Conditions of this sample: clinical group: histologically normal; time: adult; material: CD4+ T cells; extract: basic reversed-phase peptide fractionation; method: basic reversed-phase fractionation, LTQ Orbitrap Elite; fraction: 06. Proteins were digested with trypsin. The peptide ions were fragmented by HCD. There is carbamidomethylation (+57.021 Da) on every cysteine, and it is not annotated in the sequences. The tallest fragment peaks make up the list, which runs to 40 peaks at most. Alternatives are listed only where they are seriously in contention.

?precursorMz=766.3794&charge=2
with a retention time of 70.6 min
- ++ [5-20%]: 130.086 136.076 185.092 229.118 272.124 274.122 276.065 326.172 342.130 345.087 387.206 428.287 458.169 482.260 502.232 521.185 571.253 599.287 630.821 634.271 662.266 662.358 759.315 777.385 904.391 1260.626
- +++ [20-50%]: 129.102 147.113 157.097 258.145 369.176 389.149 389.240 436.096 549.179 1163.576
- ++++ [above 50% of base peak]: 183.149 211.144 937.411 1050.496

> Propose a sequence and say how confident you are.
[Carbamyl]-LDPILCDCILEK
Estimated confidence: very strong, 99%

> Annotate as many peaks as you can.
a1 129.10, y1-NH3 130.09, y1 147.11, b1 157.10, internal-PI-CO 183.15, internal-PI 211.14, y2-H2O 258.15, b2 272.12, internal-LC 274.12, internal-CD 276.07, internal-DPI 326.17, b3 369.18, internal-ILC 387.21, internal-LCD 389.15, y3 389.24, internal-CDC 436.10, b4 482.26, internal-ILCD 502.23, internal-LCDC 549.18, internal-PILCD 599.29, y10^2+ 630.82, y5 662.36, internal-PILCDC 759.32, y6 777.39, y7 937.41, y8 1050.50, y9 1163.58, y10 1260.63